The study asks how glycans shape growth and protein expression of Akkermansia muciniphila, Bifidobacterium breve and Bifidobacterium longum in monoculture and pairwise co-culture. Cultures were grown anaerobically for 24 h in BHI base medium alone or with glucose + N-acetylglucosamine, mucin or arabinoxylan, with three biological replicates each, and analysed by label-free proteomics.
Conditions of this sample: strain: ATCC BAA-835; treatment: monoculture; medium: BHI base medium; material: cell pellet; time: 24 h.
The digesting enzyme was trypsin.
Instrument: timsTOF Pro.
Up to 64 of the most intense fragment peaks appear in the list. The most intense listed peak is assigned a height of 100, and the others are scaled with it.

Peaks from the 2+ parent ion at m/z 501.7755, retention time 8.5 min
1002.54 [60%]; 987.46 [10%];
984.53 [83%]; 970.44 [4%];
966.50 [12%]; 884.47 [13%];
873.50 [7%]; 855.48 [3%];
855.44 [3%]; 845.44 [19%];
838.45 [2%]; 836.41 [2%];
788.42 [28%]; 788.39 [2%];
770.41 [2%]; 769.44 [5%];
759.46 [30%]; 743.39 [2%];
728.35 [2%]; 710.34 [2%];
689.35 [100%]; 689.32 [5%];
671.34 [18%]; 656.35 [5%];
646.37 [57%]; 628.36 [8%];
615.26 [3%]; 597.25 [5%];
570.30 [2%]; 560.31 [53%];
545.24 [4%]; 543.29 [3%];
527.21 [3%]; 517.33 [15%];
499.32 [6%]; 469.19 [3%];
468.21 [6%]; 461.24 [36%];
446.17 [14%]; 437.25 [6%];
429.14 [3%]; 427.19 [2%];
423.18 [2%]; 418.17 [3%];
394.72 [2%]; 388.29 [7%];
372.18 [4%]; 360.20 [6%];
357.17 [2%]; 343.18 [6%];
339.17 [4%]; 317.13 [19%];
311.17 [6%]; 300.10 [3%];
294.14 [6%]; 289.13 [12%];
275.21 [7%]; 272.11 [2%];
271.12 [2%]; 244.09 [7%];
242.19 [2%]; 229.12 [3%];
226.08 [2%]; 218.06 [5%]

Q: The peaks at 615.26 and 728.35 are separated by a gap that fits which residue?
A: The match is leucine or isoleucine (L/I): gap 113.09, residue mass 113.08.

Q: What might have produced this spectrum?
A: ENIEELKK (prob. 0.99)

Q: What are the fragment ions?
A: 226.08 = b2-H2O+ | 244.09 = b2+ | 275.21 = y2+ | 339.17 = b3-H2O+ | 357.17 = b3+ | 372.18 = internal IEE | 388.29 = y3+ | 437.25 = y7++ | 468.21 = b4-H2O+ | 469.19 = b4-NH3+ | 499.32 = y4-H2O+ | 517.33 = y4+ | 597.25 = b5-H2O+ | 615.26 = b5+ | 628.36 = y5-H2O+ | 646.37 = y5+ | 710.34 = b6-H2O+ | 728.35 = b6+ | 759.46 = y6+ | 855.48 = y7-H2O+ | 873.50 = y7+ | 1002.54 = prec+

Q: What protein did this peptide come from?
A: Pyruvate flavodoxin/ferredoxin oxidoreductase domain protein (Amuc_0799, B2UQ98), residues 945 to 952.

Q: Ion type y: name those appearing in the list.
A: y2, y3, y4, y5, y6 and y7.